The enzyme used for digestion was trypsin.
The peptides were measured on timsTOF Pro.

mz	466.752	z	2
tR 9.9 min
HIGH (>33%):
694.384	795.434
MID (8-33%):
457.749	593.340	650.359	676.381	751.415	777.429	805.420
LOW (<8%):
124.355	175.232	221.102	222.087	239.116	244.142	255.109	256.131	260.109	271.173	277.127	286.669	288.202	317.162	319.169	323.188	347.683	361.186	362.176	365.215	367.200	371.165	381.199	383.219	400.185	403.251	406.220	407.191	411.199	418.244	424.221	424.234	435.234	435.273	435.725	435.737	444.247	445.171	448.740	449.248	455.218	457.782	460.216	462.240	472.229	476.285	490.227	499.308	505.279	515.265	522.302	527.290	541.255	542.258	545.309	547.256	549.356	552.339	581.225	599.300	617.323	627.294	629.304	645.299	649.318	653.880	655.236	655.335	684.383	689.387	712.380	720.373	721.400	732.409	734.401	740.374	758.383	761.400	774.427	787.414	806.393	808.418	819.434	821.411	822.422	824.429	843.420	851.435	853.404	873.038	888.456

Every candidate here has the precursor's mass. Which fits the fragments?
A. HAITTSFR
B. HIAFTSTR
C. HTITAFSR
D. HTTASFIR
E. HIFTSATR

D, that is, HTTASFIR. Compare the matched b and y ions: 2 for A, 2 for B, 4 for C, 10 for D and 2 for E.

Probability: 99%
What each peak is: 221.102 (b2-H2O), 239.116 (b2), 271.173 (y2-NH3), 288.202 (y2), 407.191 (internal TASF), 411.199 (b4), 418.244 (y3-NH3), 435.273 (y3), 457.749 (precursor-H2O 2+), 505.279 (y4-NH3), 522.302 (y4), 593.340 (y5), 627.294 (b6-H2O), 645.299 (b6), 676.381 (y6-H2O), 694.384 (y6), 740.374 (b7-H2O), 758.383 (b7), 777.429 (y7-H2O), 795.434 (y7)